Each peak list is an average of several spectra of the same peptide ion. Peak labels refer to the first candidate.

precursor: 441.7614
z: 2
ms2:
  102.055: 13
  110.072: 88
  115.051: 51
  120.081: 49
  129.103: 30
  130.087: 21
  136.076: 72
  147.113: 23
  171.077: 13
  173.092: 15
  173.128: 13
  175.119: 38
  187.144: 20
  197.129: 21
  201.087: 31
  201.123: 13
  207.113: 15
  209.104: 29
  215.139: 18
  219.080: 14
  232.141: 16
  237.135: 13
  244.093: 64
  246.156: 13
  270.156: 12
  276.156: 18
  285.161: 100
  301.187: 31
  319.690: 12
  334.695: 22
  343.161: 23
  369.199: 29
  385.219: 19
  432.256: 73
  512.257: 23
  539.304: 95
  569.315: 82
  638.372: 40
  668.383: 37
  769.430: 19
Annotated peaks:
  110.072 immonium H
  173.128 internal TV-28
  175.119 y1
  187.144 a2
  197.129 b2-18
  201.123 internal TV
  215.139 b2
  237.135 internal VH
  246.156 y2
  276.156 y5-18^2+
  285.161 y5^2+
  334.695 y6^2+
  385.219 y7^2+
  432.256 y4
  569.315 y5
  668.383 y6
  769.430 y7
Best candidate: LTVHSVAR
Probability correct: 0.99
Monoisotopic mass: 881.5083 Da
Cleavages seen: 6 of 7
Residues whose order the peaks leave open: S5-V6

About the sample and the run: Species: Escherichia coli. Ion dissociation was performed by HCD.